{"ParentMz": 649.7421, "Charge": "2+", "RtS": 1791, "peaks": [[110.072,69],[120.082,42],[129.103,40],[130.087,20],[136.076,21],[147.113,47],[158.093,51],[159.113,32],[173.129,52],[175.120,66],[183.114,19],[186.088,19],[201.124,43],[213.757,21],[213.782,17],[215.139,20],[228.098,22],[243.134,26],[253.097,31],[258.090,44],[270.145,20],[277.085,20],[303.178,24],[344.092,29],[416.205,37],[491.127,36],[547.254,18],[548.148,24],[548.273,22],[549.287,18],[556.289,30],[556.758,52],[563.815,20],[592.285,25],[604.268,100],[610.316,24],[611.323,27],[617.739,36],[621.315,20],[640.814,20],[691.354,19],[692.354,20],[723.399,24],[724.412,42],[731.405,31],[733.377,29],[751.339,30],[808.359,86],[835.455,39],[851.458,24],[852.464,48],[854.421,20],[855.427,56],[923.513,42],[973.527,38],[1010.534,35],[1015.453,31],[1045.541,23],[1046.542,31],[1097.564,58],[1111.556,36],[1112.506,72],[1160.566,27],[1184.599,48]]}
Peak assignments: imm(F) = 120.082, y1-NH3 = 158.093, y1 = 175.120, y2 = 303.178, b3 = 344.092, b4 = 491.127, y4 = 547.254, b5 = 548.148, y5 = 604.268, y6 = 751.339, y7 = 808.359
Possible sequences:
* C[Pyro-carbamidomethyl]AEM[Oxidation]GFGDEQR (prob. 0.70)
* none of these (prob. 0.30)
Precursor neutral mass: 1297.470 Da

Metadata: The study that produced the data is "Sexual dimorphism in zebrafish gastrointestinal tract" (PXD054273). The sample material stems from Danio rerio. The sample: material: gastrointestinal tract. The digesting enzyme was trypsin. Fragmentation: HCD; instrument: Q Exactive HF.